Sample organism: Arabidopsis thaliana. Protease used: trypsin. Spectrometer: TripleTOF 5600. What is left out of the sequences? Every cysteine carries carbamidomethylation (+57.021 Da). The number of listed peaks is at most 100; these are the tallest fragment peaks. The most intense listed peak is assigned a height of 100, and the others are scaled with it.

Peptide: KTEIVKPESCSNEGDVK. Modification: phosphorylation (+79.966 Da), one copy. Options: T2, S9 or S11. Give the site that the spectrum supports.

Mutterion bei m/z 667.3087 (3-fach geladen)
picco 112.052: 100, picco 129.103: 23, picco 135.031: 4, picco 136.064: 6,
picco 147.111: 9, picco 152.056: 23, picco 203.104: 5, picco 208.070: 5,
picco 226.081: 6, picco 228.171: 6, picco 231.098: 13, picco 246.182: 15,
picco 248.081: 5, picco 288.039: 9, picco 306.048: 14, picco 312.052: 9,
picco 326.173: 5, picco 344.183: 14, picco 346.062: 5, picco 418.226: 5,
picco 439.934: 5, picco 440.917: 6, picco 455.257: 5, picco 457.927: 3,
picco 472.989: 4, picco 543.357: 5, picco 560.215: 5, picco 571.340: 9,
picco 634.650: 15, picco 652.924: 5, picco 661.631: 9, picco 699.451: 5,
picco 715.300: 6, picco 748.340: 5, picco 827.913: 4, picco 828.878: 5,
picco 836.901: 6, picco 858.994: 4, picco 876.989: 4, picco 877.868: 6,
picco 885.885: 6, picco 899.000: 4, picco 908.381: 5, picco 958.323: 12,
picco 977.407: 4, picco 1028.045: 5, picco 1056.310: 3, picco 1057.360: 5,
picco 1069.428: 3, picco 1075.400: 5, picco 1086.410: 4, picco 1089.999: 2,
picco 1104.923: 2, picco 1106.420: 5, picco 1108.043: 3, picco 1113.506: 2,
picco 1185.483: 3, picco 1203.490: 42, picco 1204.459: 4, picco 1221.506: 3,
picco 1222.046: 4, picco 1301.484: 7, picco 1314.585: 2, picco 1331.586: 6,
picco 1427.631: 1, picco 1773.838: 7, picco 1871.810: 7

y7 at 748.340 and y8 at 908.381 can be explained by S9 but not by S11. When tested against b5 at 571.340, y12^2 at 715.300 and y11 at 1301.484, the placement at S9 holds and the placement at T2 does not. The modified residue is S9: KTEIVKPES(+79.97)CSNEGDVK.

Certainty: near certain, 98%
Identified fragments: 1203.490 y11-H3PO4 | 129.103 y1-H2O | 246.182 y2 | 634.650 precursor-H3PO4^3 | 344.183 y3-NH3 | 147.111 y1 | 571.340 b5 | 661.631 precursor-NH3^3 | 1301.484 y11 | 1871.810 y16 | 1773.838 y16-H3PO4 | 228.171 y2-H2O | 836.901 y15-H3PO4^2 | 715.300 y12^2 | 877.868 b15^2 | 885.885 y15^2 | 1331.586 y12-H3PO4 | 828.878 b15-H3PO4^2 | 699.451 b6 | 1106.420 y10-H3PO4 | 418.226 y4 | 455.257 b4-NH3 | 748.340 y7 | 908.381 y8 | 1057.360 y9-H2O | 977.407 y9-H3PO4